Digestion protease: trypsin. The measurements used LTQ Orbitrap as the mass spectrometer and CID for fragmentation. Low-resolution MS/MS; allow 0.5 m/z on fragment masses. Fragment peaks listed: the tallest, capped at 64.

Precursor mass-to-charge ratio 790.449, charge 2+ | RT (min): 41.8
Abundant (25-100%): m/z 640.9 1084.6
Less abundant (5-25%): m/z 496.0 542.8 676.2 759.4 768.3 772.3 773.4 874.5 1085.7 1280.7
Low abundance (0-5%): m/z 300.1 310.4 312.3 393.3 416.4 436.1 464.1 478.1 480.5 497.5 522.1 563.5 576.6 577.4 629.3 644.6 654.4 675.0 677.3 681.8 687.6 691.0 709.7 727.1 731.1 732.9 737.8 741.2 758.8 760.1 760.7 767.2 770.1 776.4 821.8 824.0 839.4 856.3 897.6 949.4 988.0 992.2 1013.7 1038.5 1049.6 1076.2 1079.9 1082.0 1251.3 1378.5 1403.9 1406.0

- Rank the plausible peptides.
  DLAPVPLDPVFGLAR
Probability: 0.99

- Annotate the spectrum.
  759.4 [y7], 874.5 [y8 +D], 1084.6 [y10 +PL], 542.8 [y10²⁺], 1280.7 [y12 +PV], 640.9 [y12²⁺], 676.2 [y13²⁺ +A], 478.1 [b5-H2O], 1085.7 [y10+i]

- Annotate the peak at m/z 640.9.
  The peak at m/z 640.9 is assigned to y12²⁺, which represents the last 12 residues (PVPLDPVFGLAR), charge 2+.

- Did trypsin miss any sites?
  No missed sites.

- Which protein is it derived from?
  Aspartate aminotransferase (Tb10.70.3710, Q38BN3), residues 7 to 21.